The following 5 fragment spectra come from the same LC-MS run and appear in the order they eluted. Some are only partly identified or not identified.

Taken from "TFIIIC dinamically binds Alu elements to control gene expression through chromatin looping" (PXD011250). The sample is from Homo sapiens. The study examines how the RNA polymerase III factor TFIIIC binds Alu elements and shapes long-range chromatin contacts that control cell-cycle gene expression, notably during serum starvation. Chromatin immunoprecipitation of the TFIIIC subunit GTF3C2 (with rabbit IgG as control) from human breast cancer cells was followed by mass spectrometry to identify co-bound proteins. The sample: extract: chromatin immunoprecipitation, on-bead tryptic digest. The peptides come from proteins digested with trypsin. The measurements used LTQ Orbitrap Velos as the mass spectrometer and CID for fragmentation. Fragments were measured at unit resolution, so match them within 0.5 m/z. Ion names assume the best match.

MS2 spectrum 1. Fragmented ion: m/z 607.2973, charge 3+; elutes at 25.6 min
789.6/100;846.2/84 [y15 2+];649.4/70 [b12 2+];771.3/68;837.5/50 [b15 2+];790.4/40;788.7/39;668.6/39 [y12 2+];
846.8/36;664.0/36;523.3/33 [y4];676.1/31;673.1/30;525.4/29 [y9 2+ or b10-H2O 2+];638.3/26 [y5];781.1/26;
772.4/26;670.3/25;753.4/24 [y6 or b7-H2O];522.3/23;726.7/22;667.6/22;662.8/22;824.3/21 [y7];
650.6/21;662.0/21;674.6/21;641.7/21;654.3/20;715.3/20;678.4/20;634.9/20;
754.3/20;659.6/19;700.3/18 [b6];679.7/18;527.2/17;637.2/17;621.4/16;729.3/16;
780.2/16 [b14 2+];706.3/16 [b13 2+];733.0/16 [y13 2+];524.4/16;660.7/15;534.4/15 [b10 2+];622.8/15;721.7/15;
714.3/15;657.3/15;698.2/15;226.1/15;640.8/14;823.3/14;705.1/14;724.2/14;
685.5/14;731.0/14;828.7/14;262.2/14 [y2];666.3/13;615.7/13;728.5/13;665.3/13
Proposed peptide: KLNESQAPKADN(deam)NFN(deam)K, probability 85%; alternatively KLNESQAPKADN(deam)N(deam)FNK, probability 5%
Too few site-determining ions to place the modification firmly.
Monoisotopic mass: 1818.8748 Da; Cleavages seen: 11 of 15; Precursor neutral mass: 1818.870 Da

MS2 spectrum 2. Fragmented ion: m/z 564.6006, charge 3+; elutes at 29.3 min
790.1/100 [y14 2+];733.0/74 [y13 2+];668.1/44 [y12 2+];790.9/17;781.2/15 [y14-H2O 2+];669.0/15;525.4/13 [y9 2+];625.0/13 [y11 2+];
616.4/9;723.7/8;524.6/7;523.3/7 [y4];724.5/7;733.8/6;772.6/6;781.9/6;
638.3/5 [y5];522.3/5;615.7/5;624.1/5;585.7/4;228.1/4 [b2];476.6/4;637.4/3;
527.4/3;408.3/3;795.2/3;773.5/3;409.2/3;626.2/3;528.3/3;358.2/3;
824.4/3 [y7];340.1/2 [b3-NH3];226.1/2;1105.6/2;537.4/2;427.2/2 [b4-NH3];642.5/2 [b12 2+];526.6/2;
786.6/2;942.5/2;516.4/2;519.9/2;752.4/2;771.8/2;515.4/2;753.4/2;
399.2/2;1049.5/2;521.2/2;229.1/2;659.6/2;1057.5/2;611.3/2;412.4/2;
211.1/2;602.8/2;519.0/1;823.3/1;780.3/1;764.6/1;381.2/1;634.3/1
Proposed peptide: LNESQAPKADN(deam)NFN(deam)K, probability 45%; alternatively LNESQAPKADN(deam)N(deam)FNK, probability 35%; alternatively LNESQAPKADNN(deam)FN(deam)K, probability 10%
Too few site-determining ions to place the modification firmly.
Precursor neutral mass: 1690.780 Da

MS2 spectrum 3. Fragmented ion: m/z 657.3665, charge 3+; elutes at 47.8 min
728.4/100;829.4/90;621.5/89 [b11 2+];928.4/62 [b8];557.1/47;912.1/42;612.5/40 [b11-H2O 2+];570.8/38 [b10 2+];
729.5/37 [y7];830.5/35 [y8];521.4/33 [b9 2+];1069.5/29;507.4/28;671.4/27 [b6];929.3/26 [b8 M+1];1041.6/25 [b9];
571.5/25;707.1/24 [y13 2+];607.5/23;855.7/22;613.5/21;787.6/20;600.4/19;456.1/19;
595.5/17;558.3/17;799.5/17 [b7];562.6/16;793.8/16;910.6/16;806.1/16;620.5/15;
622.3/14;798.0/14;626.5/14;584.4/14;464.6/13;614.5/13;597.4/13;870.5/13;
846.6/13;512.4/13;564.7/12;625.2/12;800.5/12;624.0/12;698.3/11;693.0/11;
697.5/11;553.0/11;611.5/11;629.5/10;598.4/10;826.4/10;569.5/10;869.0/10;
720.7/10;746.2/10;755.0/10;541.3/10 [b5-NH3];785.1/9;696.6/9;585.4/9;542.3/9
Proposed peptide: SKVDQIQEIVTGN(deam)PTVIK, probability 90%
Monoisotopic mass: 1969.0732 Da; Cleavages seen: 7 of 17; Precursor neutral mass: 1969.078 Da

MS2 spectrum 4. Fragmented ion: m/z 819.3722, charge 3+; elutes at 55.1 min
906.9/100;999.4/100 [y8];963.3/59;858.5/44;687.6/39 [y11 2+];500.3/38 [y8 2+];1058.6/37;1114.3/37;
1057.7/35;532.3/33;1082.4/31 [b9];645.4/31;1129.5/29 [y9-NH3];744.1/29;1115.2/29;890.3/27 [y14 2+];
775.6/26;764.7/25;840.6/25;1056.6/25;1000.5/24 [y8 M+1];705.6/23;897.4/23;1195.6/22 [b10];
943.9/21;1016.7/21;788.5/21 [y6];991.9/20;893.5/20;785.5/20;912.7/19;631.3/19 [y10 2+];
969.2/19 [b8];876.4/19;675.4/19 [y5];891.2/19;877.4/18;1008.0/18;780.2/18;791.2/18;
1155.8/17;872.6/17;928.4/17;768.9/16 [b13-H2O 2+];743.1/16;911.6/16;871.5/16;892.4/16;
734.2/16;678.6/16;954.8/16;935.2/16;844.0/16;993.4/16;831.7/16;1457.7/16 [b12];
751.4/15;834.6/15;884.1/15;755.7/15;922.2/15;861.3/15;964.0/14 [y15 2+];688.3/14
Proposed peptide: DQQSAFYEILN(deam)M(ox)PNLNEEQR, probability 85%; alternatively other, probability 15%
Monoisotopic mass: 2455.0962 Da; Cleavages seen: 8 of 19; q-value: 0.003; Precursor neutral mass: 2455.095 Da

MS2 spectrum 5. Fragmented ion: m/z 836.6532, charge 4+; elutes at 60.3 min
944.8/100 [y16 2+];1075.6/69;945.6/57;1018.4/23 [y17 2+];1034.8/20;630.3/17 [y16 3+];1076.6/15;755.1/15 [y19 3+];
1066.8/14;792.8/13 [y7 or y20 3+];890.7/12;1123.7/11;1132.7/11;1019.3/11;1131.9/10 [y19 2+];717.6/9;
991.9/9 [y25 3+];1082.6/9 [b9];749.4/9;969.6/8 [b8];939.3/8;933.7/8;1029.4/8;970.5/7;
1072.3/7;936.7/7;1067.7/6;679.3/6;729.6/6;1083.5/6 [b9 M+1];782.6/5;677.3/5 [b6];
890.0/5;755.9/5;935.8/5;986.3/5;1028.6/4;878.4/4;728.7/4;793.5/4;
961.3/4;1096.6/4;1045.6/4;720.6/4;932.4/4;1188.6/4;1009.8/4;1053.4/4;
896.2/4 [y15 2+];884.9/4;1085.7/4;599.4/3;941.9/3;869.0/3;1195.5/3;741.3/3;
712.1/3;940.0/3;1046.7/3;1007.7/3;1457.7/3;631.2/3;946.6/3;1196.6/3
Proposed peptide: DQQSAFYEILNM(ox)PNLNEEQRN(deam)GFIQSLK, probability 70%; alternatively DQQSAFYEILNM(ox)PNLN(deam)EEQRNGFIQSLK, probability 10%; alternatively other, probability 20%
Too few site-determining ions to place the modification firmly.
Precursor neutral mass: 3342.584 Da